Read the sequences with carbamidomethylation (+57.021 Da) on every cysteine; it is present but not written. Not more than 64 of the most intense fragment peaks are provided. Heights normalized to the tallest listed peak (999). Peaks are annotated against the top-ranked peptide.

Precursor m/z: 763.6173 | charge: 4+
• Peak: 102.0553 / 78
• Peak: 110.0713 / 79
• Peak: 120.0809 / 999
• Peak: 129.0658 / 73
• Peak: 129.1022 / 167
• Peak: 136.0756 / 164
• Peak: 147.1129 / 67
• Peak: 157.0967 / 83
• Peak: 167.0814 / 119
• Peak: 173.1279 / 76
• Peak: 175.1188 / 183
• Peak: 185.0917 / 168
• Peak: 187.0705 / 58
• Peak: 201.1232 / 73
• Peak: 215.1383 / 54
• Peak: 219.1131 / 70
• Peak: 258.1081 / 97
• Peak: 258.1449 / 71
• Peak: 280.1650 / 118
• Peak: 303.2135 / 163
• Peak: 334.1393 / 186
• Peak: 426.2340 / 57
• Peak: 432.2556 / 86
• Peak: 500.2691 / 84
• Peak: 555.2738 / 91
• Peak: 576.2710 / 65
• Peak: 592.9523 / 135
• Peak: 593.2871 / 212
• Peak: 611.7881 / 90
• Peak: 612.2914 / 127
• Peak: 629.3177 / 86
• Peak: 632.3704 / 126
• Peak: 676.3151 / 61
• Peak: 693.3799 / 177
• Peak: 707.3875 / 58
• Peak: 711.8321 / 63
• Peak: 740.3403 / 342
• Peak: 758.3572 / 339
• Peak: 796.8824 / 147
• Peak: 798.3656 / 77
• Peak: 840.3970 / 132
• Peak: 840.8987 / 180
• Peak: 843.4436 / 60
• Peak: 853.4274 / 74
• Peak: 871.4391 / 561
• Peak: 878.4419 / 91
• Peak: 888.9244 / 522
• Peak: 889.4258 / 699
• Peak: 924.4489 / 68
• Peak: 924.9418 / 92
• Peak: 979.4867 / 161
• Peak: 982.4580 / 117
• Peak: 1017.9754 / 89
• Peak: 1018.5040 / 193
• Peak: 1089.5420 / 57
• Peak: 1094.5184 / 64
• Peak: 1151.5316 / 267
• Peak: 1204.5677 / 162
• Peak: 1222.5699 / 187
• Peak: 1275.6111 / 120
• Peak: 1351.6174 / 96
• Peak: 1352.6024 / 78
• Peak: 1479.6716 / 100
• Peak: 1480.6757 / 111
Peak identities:
mz,ion
175.1188,y1 +R
303.2135,y2 +K
432.2556,y3 +E
632.3704,y5 +SI
878.4419,y7 +DM
979.4867,y8 +T
1094.5184,y9 +D
1151.5316,y10 +G
576.2710,y10++
1222.5699,y11 +A
611.7881,y11++
1351.6174,y12 +E
676.3151,y12++
711.8321,y13++ +A
1479.6716,y14 +G
740.3403,y14++
796.8824,y15++ +L
840.3970,y16++ +S
888.9244,y17++ +P
592.9523,y17+++
924.4489,y18++ +A
258.1449,b2 +KE
500.2691,b4 +EL
629.3177,b5 +E
758.3572,b6 +E
871.4391,b7 +L
1018.5040,b8 +F
1089.5420,b9 +A
1204.5677,b10 +D
1275.6111,b11 +A
185.0917,b3-H2O++
612.2914,b5-NH3
853.4274,b7-H2O
843.4436,a7
129.0658,internal GA
173.1279,internal SL-CO
187.0705,internal AD
201.1232,internal SL
219.1131,internal FA
258.1081,internal ADA
334.1393,internal FAD
426.2340,internal PSLGA
555.2738,internal PSLGAE
102.0553,imm. E
120.0809,imm. F
593.2871,y17+++ iso1
840.8987,y16++ iso1
889.4258,y17++ iso1
1480.6757,y14 iso1
Sequence: KEELEELFADAPSLGAEAGDTDMSIEKR [99%]
Modified residues: none
Chemical formula: C129H207N33O50S
Theoretical neutral mass: 3050.4390 Da
Mass error: +0.3 ppm
Backbone bonds with an ion: 23 of 27
Protein match: Spectrin beta chain, erythrocytic (Sptb, P15508)
Residues: 1424-1451
Species: Mus musculus

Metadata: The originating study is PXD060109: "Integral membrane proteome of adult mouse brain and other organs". The sample under study is from Mus musculus. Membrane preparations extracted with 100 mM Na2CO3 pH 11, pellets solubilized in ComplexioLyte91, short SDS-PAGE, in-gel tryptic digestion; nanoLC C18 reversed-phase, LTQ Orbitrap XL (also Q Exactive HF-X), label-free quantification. Recorded for this sample: genotype: wild type; material: spleen; extract: integral membrane fraction (carbonate-extracted); time: adult. Protein digestion was performed with trypsin.